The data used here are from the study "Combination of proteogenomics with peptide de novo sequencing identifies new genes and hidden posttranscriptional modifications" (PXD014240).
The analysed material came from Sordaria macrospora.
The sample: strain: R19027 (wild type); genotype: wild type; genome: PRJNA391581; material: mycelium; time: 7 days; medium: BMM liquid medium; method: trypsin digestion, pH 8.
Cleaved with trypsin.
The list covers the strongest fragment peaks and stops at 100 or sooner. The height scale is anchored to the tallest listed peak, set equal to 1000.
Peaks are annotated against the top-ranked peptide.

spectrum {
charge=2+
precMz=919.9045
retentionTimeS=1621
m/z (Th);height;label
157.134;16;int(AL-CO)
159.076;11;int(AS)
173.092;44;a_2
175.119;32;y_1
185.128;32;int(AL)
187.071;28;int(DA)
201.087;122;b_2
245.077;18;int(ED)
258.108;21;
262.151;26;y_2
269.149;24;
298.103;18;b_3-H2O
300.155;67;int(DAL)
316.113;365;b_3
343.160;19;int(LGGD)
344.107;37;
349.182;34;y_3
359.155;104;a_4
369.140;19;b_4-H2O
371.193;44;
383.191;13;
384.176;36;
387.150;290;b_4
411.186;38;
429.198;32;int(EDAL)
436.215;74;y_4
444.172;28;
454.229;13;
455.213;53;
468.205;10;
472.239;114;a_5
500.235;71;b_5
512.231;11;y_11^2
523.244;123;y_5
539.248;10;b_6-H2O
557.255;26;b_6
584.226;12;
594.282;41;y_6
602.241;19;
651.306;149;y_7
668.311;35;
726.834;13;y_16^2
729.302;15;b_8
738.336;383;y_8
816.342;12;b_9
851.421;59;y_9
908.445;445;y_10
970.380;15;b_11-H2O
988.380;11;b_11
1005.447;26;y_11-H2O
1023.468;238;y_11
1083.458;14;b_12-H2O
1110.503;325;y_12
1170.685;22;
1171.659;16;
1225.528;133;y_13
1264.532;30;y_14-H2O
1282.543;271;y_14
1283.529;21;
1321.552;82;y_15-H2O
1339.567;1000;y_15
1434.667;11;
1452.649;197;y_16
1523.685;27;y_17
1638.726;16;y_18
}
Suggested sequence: AEDALGGDSN(deam)GISGASSSSR [very strong]
Modified residues: deamidation on N10
Theoretical neutral mass: 1837.7926 Da
Precursor mass error: +1.0 ppm
Cleavages seen: 18 of 19
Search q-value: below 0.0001
Organism: Sordaria macrospora
Observed mass: 1837.794 Da